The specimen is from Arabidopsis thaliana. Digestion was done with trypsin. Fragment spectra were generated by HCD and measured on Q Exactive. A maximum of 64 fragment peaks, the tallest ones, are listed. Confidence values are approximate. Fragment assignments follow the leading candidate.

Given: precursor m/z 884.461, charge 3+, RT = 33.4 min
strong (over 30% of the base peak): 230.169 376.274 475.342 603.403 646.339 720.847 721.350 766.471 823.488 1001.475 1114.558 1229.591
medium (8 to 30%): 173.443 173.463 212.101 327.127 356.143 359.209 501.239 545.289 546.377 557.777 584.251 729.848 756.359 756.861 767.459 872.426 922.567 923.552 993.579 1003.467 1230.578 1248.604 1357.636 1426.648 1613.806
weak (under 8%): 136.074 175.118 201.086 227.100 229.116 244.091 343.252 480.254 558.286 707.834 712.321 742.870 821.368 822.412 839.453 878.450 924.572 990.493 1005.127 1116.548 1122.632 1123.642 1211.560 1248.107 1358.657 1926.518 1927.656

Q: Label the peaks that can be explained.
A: 823.488: y6+; 646.339: b3+; 376.274: y1+; 1001.475: b6+; 603.403: y4+; 475.342: y2+; 1114.558: b7+; 766.471: y5+; 1229.591: b8+; 230.169: intact tag; 872.426: b5+; 922.567: y7+; 546.377: y3+; 993.579: y8+; 1357.636: b9+; 356.143: internal PEE; 545.289: b2+; 359.209: b1+; 584.251: internal PEELD; 244.091: internal DQ; 227.100: internal PE; 1123.642: y9+ isotope; 1122.632: y9+; 229.116: internal LD; 136.074: imm. Y; 201.086: internal AE; 1211.560: b8-H2O+; 878.450: precursor-H2O+++

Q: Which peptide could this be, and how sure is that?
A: [+229.1629]-EWTPEELDQTAEAVGYGAVK[+229.1629] [0.99]

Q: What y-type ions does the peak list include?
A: y1, y2, y3, y4, y5, y6, y7, y8 and y9.

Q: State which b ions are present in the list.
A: b1, b2, b3, b5, b6, b7, b8 and b9.